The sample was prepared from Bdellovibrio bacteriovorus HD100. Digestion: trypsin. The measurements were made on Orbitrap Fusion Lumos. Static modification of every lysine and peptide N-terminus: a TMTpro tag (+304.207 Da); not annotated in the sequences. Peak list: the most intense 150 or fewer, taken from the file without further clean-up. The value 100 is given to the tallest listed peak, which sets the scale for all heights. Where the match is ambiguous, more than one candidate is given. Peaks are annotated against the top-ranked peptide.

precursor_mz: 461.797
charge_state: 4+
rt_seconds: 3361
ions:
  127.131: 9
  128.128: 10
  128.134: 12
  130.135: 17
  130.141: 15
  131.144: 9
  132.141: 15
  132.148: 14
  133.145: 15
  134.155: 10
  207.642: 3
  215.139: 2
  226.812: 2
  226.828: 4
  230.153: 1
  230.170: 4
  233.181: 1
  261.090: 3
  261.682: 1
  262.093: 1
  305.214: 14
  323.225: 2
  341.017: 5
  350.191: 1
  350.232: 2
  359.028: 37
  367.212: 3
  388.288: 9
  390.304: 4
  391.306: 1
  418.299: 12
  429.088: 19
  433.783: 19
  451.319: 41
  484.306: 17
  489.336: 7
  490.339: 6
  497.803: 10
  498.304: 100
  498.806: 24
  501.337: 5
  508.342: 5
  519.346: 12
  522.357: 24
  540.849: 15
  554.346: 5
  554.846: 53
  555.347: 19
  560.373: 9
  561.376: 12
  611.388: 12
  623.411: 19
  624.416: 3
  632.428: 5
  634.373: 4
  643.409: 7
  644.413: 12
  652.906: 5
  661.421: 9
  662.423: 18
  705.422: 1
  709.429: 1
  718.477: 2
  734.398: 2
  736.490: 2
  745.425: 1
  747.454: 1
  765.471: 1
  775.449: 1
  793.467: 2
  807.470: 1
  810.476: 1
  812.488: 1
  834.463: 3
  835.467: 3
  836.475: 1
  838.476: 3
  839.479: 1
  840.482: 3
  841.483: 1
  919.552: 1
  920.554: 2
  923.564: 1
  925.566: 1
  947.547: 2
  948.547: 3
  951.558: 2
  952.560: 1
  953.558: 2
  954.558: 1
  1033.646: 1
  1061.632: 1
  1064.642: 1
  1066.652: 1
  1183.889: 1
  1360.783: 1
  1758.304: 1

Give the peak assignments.
451.319 = y1 +K | 522.357 = y2 +A | 261.682 = y2++ | 736.490 = y4 +LT | 433.783 = b2++ +EK | 498.304 = b3++ +E | 554.846 = b4++ +I | 611.388 = b5++ +L | 718.477 = y4-H2O | 652.906 = b6-H2O++ | 215.139 = int LT | 305.214 = tag ion | 127.131 = reporter | 128.128 = reporter | 128.134 = reporter | 130.135 = reporter | 130.141 = reporter | 131.144 = reporter | 132.141 = reporter | 132.148 = reporter | 133.145 = reporter | 134.155 = reporter | 498.806 = b3++ 13C | 555.347 = b4++ 13C

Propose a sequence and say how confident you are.
EKEILTAK
Certainty: high

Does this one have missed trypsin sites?
1, after K2.

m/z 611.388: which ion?
m/z 611.388 is assigned as b5++, that is, the first 5 residues (EKEIL), charge 2+.

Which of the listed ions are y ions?
y1, y2 and y4.

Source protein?
Elongation factor Ts (tsf, P61331), residues 213 to 220.